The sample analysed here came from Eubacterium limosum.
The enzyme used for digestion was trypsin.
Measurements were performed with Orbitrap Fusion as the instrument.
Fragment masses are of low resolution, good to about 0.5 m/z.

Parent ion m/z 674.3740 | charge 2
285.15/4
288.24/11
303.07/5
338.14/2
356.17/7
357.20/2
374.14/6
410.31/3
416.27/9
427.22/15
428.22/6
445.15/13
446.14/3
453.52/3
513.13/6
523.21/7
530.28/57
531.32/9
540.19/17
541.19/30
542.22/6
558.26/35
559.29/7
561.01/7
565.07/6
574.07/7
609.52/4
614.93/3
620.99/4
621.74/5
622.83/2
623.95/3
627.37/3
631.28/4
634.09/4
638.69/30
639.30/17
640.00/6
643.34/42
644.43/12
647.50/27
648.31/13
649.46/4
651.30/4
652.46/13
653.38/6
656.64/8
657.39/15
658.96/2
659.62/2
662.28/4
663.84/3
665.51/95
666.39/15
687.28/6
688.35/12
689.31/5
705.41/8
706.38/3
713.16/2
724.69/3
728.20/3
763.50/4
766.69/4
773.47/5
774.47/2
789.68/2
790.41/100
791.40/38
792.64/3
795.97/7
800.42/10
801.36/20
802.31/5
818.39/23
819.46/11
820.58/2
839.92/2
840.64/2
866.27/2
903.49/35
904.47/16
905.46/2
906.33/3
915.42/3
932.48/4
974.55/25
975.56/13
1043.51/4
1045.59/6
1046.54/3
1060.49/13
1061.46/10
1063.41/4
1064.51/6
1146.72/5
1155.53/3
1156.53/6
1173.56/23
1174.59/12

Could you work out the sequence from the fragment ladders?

Taking the precursor at m/z 674.3740 with its charge of 2+, we get a neutral mass of 1346.733 Da.

y fragments, read from the C-terminus, starting with one water and one proton (19.018):
y2 288.24: +269.22 = a gap that may be L/I + R (this step gives no order)
y3 416.27: +128.03 = K/Q
y4 530.28: +114.01 = N
y5 643.34: +113.06 = L/I
y6 790.41: +147.07 = F
y7 903.49: +113.08 = L/I
y8 974.55: +71.06 = A
y9 1045.59: +71.04 = A
y10 1146.72: +101.13 = T
The whole peptide (MH+) lies 201.02 above the last y ion, matching a gap that may be N + S (this step gives no order)

With a proton (1.007) as the starting point, the b ladder from the N-terminus reads:
b? 303.07: +302.06 = residues left unassigned
b? 374.14: +71.07 = A
b? 445.15: +71.01 = A
b? 558.26: +113.11 = L/I
b? 705.41: +147.15 = F
b? 818.39: +112.98 = L/I
b? 932.48: +114.09 = N
b? 1060.49: +128.01 = K/Q
b? 1173.56: +113.07 = L/I
MH+ less water exceeds the last b ion by 156.17, corresponding to R

These singly charged ions give only part of the sequence: {201.02}TAALFLN(K/Q)LR. L = Leu or Ile.

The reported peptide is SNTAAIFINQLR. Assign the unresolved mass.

The gap of 201.02 is SN, calculated 201.075.
The peptide's calculated mass is 1346.731 Da.

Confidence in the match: high
Explained peaks: 288.24 = y2, 416.27 = y3, 530.28 = y4, 643.34 = y5, 790.41 = y6, 903.49 = y7, 974.55 = y8, 1045.59 = y9, 1146.72 = y10, 303.07 = b3, 374.14 = b4, 445.15 = b5, 558.26 = b6, 705.41 = b7, 818.39 = b8, 932.48 = b9, 1060.49 = b10, 1173.56 = b11, 285.15 = b3-H2O, 356.17 = b4-H2O, 427.22 = b5-H2O, 540.19 = b6-H2O, 541.19 = b6-NH3, 687.28 = b7-H2O, 688.35 = b7-NH3, 800.42 = b8-H2O, 801.36 = b8-NH3, 915.42 = b9-NH3, 1043.51 = b10-NH3, 1155.53 = b11-H2O, 1156.53 = b11-NH3, 665.51 = precursor-H2O++, 446.14 = b5 13C, 531.32 = y4 13C, 542.22 = b6-NH3 13C, 559.29 = b6 13C, 644.43 = y5 13C, 689.31 = b7-NH3 13C, 706.38 = b7 13C, 791.40 = y6 13C, 802.31 = b8-NH3 13C, 819.46 = b8 13C, 904.47 = y7 13C, 975.56 = y8 13C, 1046.54 = y9 13C, 1061.46 = b10 13C, 1174.59 = b11 13C